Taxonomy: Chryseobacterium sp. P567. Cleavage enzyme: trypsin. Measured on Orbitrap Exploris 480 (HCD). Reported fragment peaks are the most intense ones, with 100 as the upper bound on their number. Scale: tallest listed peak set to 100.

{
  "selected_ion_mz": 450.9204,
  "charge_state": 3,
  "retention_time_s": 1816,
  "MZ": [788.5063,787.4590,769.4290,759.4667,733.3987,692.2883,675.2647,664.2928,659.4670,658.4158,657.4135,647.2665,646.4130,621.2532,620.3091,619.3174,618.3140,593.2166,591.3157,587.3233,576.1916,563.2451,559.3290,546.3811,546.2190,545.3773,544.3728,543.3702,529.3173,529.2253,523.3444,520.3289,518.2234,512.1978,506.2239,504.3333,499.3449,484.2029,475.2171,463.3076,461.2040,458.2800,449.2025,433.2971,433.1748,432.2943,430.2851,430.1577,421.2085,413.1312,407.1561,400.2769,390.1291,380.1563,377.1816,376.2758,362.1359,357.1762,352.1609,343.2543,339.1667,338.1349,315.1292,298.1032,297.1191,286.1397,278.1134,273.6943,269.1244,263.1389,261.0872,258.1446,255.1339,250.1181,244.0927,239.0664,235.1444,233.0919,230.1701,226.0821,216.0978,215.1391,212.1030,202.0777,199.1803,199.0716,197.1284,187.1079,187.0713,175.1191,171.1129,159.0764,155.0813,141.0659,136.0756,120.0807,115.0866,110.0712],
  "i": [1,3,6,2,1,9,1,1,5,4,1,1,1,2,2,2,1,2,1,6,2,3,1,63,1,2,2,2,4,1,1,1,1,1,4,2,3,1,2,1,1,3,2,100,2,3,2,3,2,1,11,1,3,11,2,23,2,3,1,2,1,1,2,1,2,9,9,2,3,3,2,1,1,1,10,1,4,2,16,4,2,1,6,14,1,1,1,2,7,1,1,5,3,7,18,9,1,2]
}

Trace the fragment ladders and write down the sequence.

For precursor m/z 450.9204 and charge 3+: neutral mass 1349.739 Da.

y ladder (C-terminus first), start = water + proton (19.018):
y1 376.2758: +357.2580 = K(+229.16)
y2 433.2971: +57.0213 = G
y3 546.3811: +113.0840 = L/I
y4 659.4670: +113.0859 = L/I
y5 788.5063: +129.0393 = E
Gap between the last y ion and the whole peptide (MH+): 562.24 = a stretch that the mass alone does not identify

b fragments, read from the N-terminus, starting with one proton (1.007):
b ion 187.0713: +186.0640 = perhaps W, or A + D, or E + G (order unknown)
b ion 286.1397: +99.0684 = V
b ion 449.2025: +163.0628 = Y
b ion 563.2451: +114.0426 = N
b ion 692.2883: +129.0432 = E

Reading, N- to C-terminus: [gap 186.0640]VYNELLGK[TMT6plex] (unresolved stretches are given as masses). L = Leu or Ile.

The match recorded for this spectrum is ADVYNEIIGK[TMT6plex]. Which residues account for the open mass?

Gap 186.0640 -> AD (186.064)
Calculated mass 1349.739 Da; observed 1349.739 Da.

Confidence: 99%
Ions assigned: 376.2758 is y1+; 433.2971 is y2+; 546.3811 is y3+; 273.6943 is y3++; 659.4670 is y4+; 788.5063 is y5+; 187.0713 is b2+; 286.1397 is b3+; 449.2025 is b4+; 563.2451 is b5+; 692.2883 is b6+; 546.2190 is b5-NH3+; 675.2647 is b6-NH3+; 159.0764 is a2+; 258.1446 is a3+; 421.2085 is a4+; 664.2928 is a6+; 171.1129 is IG internal; 216.0978 is NE-CO internal; 226.0821 is NE-H2O internal; 235.1444 is VY-CO internal; 244.0927 is NE internal; 250.1181 is YN-CO internal; 263.1389 is VY internal; 278.1134 is YN internal; 339.1667 is NEI-H2O internal; 357.1762 is NEI internal; 377.1816 is VYN internal; 407.1561 is YNE internal; 506.2239 is VYNE internal; 136.0756 is immonium Y; 230.1701 is cleaved tag